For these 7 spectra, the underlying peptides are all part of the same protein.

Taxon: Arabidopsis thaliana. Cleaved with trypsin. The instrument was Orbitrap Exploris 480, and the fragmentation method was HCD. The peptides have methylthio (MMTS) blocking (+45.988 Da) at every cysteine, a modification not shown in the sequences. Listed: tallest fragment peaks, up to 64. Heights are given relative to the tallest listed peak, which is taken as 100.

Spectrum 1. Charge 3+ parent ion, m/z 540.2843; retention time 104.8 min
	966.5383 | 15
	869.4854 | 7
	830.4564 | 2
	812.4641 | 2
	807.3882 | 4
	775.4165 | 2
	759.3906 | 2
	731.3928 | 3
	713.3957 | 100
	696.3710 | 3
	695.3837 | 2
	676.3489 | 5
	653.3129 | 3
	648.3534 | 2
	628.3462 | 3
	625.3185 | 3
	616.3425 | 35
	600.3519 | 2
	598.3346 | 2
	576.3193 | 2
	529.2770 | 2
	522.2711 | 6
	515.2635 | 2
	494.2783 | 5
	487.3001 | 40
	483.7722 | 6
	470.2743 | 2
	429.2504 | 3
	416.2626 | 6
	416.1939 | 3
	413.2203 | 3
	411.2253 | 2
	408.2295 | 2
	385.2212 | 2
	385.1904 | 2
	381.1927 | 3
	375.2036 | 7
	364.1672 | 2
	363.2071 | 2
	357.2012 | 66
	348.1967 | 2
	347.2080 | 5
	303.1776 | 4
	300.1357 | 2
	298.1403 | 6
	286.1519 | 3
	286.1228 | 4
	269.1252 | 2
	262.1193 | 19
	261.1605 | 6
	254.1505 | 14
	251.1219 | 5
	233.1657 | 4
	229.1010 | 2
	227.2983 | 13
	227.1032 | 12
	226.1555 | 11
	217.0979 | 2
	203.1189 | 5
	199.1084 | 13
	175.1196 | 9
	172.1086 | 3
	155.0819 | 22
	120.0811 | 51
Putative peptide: GGFLFMPGVPEAIQR
Assignment confidence: 99%
Other candidates: nothing close
Interpreted peaks: 120.0811 -> Imm-F, 155.0819 -> int. PG, 175.1196 -> y1, 199.1084 -> int. PE-CO, 227.1032 -> int. PE, 229.1010 -> int. MP, 233.1657 -> int. FL-CO, 254.1505 -> int. PGV, 261.1605 -> int. FL, 262.1193 -> b3, 286.1228 -> int. MPG, 286.1519 -> y2-NH3, 298.1403 -> int. PEA, 303.1776 -> y2, 347.2080 -> a4, 348.1967 -> y6-H2O++, 357.2012 -> y6++, 375.2036 -> b4, 385.1904 -> int. MPGV, 408.2295 -> int. FLF, 411.2253 -> int. PEAI, 416.2626 -> y3, 470.2743 -> y4-NH3, 483.7722 -> y9++, 487.3001 -> y4, 494.2783 -> a5, 522.2711 -> b5, 598.3346 -> y5-H2O, 616.3425 -> y5, 625.3185 -> a6, 653.3129 -> b6, 695.3837 -> y6-H2O, 696.3710 -> y6-NH3, 713.3957 -> y6, 807.3882 -> b8, 812.4641 -> y7, 869.4854 -> y8, 966.5383 -> y9

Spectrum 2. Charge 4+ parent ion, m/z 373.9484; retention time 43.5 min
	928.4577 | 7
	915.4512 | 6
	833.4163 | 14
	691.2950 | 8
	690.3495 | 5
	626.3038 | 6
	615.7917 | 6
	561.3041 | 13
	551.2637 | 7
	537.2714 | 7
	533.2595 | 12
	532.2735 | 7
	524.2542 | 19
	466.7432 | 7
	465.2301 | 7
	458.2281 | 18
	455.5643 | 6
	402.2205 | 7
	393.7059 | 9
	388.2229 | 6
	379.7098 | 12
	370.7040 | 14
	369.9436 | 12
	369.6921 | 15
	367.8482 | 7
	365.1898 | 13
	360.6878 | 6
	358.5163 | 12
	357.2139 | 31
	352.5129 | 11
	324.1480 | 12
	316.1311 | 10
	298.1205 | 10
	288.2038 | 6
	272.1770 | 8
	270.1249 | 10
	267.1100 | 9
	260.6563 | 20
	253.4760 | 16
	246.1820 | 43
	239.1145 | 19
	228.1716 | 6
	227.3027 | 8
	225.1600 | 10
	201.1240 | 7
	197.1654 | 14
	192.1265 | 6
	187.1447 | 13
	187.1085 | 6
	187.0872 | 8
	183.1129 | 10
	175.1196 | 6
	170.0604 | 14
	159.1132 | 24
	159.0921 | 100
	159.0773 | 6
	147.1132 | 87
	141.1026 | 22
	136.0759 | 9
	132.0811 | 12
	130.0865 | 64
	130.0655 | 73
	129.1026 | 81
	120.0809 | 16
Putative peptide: KLWHTHEWEVK
Assignment confidence: 99%
Other candidates: nothing close
Interpreted peaks: 129.1026 -> y1-H2O, 130.0865 -> y1-NH3, 147.1132 -> y1, 159.0921 -> Imm-W, 225.1600 -> b2-NH3, 228.1716 -> y2-H2O, 239.1145 -> int. HT, 246.1820 -> y2, 267.1100 -> int. HE, 298.1205 -> int. EW-H2O, 316.1311 -> int. EW, 324.1480 -> int. WH, 357.2139 -> y3-H2O, 369.6921 -> parent-NH3++++, 369.9436 -> parent-NH3++++ M+1, 393.7059 -> b6-NH3++, 402.2205 -> b6++, 455.5643 -> y10+++, 458.2281 -> b7-NH3++, 466.7432 -> b7++, 524.2542 -> y8-H2O++, 533.2595 -> y8++, 551.2637 -> b8-NH3++, 561.3041 -> y4, 615.7917 -> b9-NH3++, 626.3038 -> y9++, 690.3495 -> y5, 915.4512 -> b7-NH3, 928.4577 -> y7

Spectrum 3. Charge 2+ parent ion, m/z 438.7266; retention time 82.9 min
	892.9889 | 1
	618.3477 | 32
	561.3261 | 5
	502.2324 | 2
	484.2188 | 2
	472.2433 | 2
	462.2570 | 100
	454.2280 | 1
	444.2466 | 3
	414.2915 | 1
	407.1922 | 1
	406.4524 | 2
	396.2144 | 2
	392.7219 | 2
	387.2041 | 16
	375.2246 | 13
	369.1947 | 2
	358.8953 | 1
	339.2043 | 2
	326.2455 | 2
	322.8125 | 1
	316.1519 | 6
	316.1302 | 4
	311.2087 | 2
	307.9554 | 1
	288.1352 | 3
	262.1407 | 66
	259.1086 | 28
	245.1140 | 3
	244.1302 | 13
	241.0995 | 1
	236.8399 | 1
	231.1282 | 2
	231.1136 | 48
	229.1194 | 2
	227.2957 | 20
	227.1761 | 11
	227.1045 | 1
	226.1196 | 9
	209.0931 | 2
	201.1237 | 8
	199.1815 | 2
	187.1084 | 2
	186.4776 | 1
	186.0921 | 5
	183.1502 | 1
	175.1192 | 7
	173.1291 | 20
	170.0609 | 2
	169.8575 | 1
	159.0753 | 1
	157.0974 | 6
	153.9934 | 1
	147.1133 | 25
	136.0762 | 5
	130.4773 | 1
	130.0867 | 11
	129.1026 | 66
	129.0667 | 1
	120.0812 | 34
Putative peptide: (-17.03)-QFGVSIDK
Assignment confidence: 99%
Other candidates: nothing close
Interpreted peaks: 120.0812 -> Imm-F, 129.1026 -> y1-H2O, 130.0867 -> y1-NH3, 147.1133 -> y1, 157.0974 -> int. GV, 173.1291 -> int. SI-CO, 187.1084 -> int. VS, 201.1237 -> int. SI, 229.1194 -> int. ID, 231.1136 -> a2, 241.0995 -> b2-H2O, 244.1302 -> y2-H2O, 245.1140 -> y2-NH3, 259.1086 -> b2, 262.1407 -> y2, 288.1352 -> a3, 316.1302 -> b3, 316.1519 -> int. SID, 375.2246 -> y3, 444.2466 -> y4-H2O, 462.2570 -> y4, 484.2188 -> b5-H2O, 502.2324 -> b5, 561.3261 -> y5, 618.3477 -> y6

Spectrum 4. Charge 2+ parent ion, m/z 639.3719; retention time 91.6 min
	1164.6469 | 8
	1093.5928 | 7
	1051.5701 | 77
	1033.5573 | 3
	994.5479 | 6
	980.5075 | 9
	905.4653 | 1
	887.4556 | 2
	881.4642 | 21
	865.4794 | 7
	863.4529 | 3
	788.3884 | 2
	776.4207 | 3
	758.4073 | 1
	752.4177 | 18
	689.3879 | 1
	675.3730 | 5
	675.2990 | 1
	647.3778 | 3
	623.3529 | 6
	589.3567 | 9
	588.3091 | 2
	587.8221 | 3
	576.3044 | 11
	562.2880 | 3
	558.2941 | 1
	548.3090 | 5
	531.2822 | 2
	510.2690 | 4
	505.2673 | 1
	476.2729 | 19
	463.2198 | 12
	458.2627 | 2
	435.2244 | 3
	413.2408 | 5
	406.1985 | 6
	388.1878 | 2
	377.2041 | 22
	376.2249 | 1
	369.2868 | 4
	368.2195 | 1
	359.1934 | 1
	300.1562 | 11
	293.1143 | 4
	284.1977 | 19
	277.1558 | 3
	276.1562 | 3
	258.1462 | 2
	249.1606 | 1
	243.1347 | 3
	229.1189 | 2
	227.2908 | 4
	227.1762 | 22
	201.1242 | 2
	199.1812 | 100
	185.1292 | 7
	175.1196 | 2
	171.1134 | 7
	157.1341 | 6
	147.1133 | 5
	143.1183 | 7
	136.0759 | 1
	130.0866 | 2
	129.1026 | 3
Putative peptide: LIGLEYIVTEK
Assignment confidence: 99%
Other candidates: nothing close
Interpreted peaks: 129.1026 -> y1-H2O, 130.0866 -> y1-NH3, 136.0759 -> Imm-Y, 143.1183 -> int. IG-CO, 147.1133 -> y1, 171.1134 -> int. IG, 199.1812 -> a2, 201.1242 -> int. VT, 227.1762 -> b2, 243.1347 -> int. LE, 249.1606 -> int. YI-CO, 258.1462 -> y2-H2O, 276.1562 -> y2, 277.1558 -> int. YI, 284.1977 -> b3, 293.1143 -> int. EY, 300.1562 -> int. GLE, 359.1934 -> y3-H2O, 376.2249 -> int. YIV, 377.2041 -> y3, 388.1878 -> int. LEY-H2O, 406.1985 -> int. LEY, 413.2408 -> int. IGLE, 458.2627 -> y4-H2O, 463.2198 -> int. GLEY, 476.2729 -> y4, 505.2673 -> int. EYIV, 589.3567 -> y5, 689.3879 -> b6, 752.4177 -> y6, 863.4529 -> y7-H2O, 881.4642 -> y7, 994.5479 -> y8, 1033.5573 -> y9-H2O, 1051.5701 -> y9, 1164.6469 -> y10

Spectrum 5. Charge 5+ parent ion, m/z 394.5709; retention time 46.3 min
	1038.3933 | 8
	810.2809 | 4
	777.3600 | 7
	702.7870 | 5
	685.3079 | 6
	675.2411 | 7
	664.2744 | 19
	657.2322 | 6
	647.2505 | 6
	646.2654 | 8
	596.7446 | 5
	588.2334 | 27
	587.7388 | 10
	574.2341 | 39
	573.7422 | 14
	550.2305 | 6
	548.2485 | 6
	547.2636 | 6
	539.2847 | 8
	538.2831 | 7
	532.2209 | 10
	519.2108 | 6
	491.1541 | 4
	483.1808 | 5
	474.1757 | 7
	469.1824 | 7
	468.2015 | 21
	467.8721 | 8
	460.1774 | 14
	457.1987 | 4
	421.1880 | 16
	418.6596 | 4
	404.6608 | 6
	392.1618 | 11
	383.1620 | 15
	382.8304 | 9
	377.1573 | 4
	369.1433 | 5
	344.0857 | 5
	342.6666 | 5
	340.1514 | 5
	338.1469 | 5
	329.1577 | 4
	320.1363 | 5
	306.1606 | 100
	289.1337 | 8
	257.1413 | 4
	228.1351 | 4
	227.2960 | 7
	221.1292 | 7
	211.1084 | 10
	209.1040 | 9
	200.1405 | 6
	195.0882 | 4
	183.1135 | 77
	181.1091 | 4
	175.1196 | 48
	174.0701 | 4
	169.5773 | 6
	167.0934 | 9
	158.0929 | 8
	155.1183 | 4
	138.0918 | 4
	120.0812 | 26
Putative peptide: QVEAHHFCGHINEDMR
Assignment confidence: 99%
Other candidates: nothing close
Interpreted peaks: 120.0812 -> Imm-F, 158.0929 -> y1-NH3, 167.0934 -> int. GH-CO, 175.1196 -> y1, 181.1091 -> int. AH-CO, 195.0882 -> int. GH, 200.1405 -> a2, 209.1040 -> int. AH, 211.1084 -> b2-NH3, 228.1351 -> b2, 289.1337 -> y2-NH3, 306.1606 -> y2, 320.1363 -> int. EAH-H2O, 338.1469 -> int. EAH, 340.1514 -> b3-NH3, 342.6666 -> b6-H2O++, 344.0857 -> int. CGH, 421.1880 -> y3, 491.1541 -> int. HFCG, 519.2108 -> b9-H2O++, 532.2209 -> y4-H2O, 547.2636 -> b5-H2O, 548.2485 -> b5-NH3, 550.2305 -> y4, 587.7388 -> b10-H2O++, 588.2334 -> b10-NH3++, 596.7446 -> b10++, 646.2654 -> y5-H2O, 647.2505 -> y5-NH3, 664.2744 -> y5, 685.3079 -> b6-NH3, 702.7870 -> y11++, 777.3600 -> y6, 1038.3933 -> b9-NH3

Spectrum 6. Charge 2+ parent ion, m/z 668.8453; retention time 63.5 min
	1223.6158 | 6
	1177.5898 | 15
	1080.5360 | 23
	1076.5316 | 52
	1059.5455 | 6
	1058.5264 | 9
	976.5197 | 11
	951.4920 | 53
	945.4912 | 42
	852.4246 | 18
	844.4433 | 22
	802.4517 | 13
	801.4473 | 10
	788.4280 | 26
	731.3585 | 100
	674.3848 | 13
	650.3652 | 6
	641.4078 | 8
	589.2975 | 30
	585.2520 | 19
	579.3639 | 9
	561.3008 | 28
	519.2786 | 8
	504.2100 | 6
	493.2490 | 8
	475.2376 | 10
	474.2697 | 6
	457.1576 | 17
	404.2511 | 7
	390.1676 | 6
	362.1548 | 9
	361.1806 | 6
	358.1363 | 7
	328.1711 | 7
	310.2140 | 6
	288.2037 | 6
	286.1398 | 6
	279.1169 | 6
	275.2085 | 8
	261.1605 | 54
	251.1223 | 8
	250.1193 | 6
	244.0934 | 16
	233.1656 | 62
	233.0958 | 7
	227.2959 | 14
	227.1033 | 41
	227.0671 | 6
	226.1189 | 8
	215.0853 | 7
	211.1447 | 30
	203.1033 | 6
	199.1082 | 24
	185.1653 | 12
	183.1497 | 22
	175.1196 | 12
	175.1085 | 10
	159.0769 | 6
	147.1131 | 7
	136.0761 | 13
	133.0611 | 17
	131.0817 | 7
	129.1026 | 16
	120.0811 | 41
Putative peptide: LFMTLPDDEKK
Assignment confidence: 99%
Other candidates: nothing close
Interpreted peaks: 120.0811 -> Imm-F, 129.1026 -> y1-H2O, 147.1131 -> y1, 233.1656 -> a2, 261.1605 -> b2, 275.2085 -> y2, 404.2511 -> y3, 457.1576 -> int. PDDE, 475.2376 -> b4-H2O, 493.2490 -> b4, 519.2786 -> y4, 585.2520 -> int. PDDEK, 731.3585 -> y6, 844.4433 -> y7, 945.4912 -> y8, 1058.5264 -> y9-H2O, 1076.5316 -> y9

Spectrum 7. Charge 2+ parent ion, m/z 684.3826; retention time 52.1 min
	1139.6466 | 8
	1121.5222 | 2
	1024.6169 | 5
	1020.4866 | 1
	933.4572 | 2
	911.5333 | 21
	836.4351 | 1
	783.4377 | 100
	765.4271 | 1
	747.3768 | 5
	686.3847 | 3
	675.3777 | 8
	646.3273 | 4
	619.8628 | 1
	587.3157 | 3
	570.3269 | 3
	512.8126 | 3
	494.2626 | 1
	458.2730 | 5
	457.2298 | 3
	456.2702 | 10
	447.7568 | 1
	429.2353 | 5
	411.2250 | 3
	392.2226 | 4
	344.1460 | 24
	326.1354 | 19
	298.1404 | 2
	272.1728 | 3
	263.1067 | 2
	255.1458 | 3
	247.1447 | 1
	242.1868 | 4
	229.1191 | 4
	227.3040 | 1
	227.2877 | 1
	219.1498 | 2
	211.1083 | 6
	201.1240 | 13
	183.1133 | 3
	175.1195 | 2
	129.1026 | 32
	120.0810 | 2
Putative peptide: EVDIKPVESVPR
Assignment confidence: 99%
Other candidates: nothing close
Interpreted peaks: 175.1195 -> y1, 201.1240 -> a2, 211.1083 -> b2-H2O, 229.1191 -> b2, 242.1868 -> int. IK, 255.1458 -> y2-NH3, 272.1728 -> y2, 326.1354 -> b3-H2O, 344.1460 -> b3, 392.2226 -> y7++, 429.2353 -> a4, 447.7568 -> y8-NH3++, 456.2702 -> y8++, 457.2298 -> b4, 458.2730 -> y4, 512.8126 -> y9++, 570.3269 -> y10++, 587.3157 -> y5, 619.8628 -> y11++, 675.3777 -> parent-H2O++, 686.3847 -> y6, 765.4271 -> y7-H2O, 783.4377 -> y7, 911.5333 -> y8, 1024.6169 -> y9, 1139.6466 -> y10

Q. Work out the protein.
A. Oil body-associated protein 1A (OBAP1A, Q9ZVY7).

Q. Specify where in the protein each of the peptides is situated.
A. QVEAHHFCGHINEDMR (60-75), LIGLEYIVTEK (89-99), LFMTLPDDEKK (100-110), KLWHTHEWEVK (110-120), GGFLFMPGVPEAIQR (121-135), QFGVSIDK (188-195), EVDIKPVESVPR (227-238).

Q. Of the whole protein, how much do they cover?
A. 83 of its 241 residues (34%).